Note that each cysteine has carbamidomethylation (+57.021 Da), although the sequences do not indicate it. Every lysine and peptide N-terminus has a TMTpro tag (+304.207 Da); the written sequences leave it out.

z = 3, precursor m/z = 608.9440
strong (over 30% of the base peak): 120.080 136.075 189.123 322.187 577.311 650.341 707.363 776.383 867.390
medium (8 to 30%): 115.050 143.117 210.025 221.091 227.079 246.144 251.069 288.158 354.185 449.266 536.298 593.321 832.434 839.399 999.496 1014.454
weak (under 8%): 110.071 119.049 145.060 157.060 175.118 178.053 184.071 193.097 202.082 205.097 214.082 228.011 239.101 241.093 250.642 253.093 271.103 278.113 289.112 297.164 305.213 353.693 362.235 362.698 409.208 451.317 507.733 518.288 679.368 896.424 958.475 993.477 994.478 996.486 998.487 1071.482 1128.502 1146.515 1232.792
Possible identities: {"GSSGGGCFGGSSGGYGGL": "high, 99%"}
Elemental formula: C69[13C]7H114N20[15N]2O28S; Mass error: +1.8 ppm; Explained intensity: 58%; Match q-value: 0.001; From protein: Keratin, type I cytoskeletal 10 (KRT10, P13645); Location: 60-77; Protein's organism: Homo sapiens; Observed mass: 1823.810 Da; Cleavage: one end was not made by the enzyme; Residues whose order the peaks leave open: S11-G14, G17-L18
Peak assignments:
m/z 189.123: y2
m/z 246.144: y3
m/z 409.208: y4
m/z 362.235: b1
m/z 449.266: b2
m/z 536.298: b3
m/z 593.321: b4
m/z 650.341: b5
m/z 707.363: b6
m/z 867.390: b7
m/z 1014.454: b8
m/z 1071.482: b9
m/z 1128.502: b10
m/z 518.288: b3-H2O
m/z 679.368: a6
m/z 839.399: a7
m/z 115.050: internal-GG
m/z 145.060: internal-SG
m/z 184.071: internal-SGG-H2O
m/z 193.097: internal-GY-CO
m/z 202.082: internal-SGG
m/z 205.097: internal-FG
m/z 221.091: internal-GY
m/z 278.113: internal-GGY
m/z 289.112: internal-SSGG
m/z 120.080: Imm-F
m/z 136.075: Imm-Y
m/z 305.213: tag ion

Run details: Sampled organism(s): Rattus norvegicus. Photo-proximity labeling with antibody-conjugated flavin photocatalysts was used in live primary rat neurons to biotinylate and recover proteins near the GluA1 subunit of AMPA receptors. Enriched proteins were quantified by TMT multiplexed proteomics to find interactors, leading to a calcium sensor involved in homeostatic plasticity. Digestion protease: trypsin. Spectra were acquired on Orbitrap Exploris 480. Processing: isotope clusters collapsed and converted to charge 1; other peaks left as measured.